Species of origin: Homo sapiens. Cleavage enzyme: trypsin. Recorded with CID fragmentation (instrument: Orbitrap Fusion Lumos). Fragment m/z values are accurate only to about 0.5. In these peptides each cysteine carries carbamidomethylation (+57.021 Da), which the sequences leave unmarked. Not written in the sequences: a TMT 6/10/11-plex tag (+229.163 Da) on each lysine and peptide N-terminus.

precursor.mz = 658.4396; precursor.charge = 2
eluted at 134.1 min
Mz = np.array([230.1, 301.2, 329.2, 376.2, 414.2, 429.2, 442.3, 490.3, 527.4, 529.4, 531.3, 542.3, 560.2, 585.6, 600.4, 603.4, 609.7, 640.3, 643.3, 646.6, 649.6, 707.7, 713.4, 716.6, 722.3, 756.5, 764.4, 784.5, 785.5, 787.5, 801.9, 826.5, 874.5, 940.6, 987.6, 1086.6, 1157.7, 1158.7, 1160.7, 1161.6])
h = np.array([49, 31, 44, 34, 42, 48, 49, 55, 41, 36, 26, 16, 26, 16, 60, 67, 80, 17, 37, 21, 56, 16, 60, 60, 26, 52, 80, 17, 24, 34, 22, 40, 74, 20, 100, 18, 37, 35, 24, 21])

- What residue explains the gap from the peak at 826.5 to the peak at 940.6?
  The separation is 114.1, consistent with asparagine (N) at residue mass 114.0.

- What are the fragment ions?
  987.6 -> y7, 874.5 -> y6, 603.4 -> y3, 713.4 -> b5, 600.4 -> b4, 716.6 -> y4, 649.6 -> p-H2O^2+, 490.3 -> y2, 442.3 -> b2, 329.2 -> b1, 414.2 -> a2, 826.5 -> b6, 529.4 -> b3, 787.5 -> y5, 376.2 -> y1, 301.2 -> a1, 940.6 -> b7

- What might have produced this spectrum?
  {"VLSAIINK": "99%"}

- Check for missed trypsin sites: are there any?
  None present.